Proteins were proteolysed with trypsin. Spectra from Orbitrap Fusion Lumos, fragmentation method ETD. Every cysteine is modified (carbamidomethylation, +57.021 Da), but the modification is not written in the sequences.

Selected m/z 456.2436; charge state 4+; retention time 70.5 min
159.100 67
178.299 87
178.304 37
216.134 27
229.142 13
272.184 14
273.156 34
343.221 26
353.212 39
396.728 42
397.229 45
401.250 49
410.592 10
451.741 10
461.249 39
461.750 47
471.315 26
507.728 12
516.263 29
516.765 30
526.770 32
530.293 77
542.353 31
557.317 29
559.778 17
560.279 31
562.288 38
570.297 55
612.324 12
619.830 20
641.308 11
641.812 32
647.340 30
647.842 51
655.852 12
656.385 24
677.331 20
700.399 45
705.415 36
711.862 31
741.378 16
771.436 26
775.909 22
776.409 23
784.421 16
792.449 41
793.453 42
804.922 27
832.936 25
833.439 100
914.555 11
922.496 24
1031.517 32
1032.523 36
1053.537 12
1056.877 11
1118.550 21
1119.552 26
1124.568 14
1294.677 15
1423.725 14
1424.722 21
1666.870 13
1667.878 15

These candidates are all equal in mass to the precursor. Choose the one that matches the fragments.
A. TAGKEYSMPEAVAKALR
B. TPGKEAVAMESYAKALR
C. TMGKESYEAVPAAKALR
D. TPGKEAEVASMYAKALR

B: TPGKEAVAMESYAKALR. Matched c and z ions per candidate: 8 for A, 28 for B, 9 for C and 19 for D.

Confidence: very strong, 99%
Ion assignments: z1 at 159.10 | c2 at 216.13 | z2 at 272.18 | c3 at 273.16 | z3 at 343.22 | z6++ at 353.21 | z7++ at 396.73 | c4 at 401.25 | c9++ at 451.74 | z8++ at 461.25 | z4 at 471.32 | c10++ at 516.26 | c10++ 13C at 516.77 | z9++ at 526.77 | c5 at 530.29 | z5 at 542.35 | c11++ at 559.78 | z10++ at 562.29 | c12++ at 641.31 | z12++ at 647.34 | c7 at 700.40 | z6 at 705.42 | z13++ at 711.86 | c8 at 771.44 | z14++ at 775.91 | z14++ 13C at 776.41 | z7 at 792.45 | z7+H at 793.45 | c16++ at 832.94 | z8+H at 922.50 | c10 at 1031.52 | c10 13C at 1032.52 | z9+H at 1053.54 | c11 at 1118.55 | c11 13C at 1119.55 | z12+H at 1294.68 | z13+H at 1423.73 | z13+H 13C at 1424.72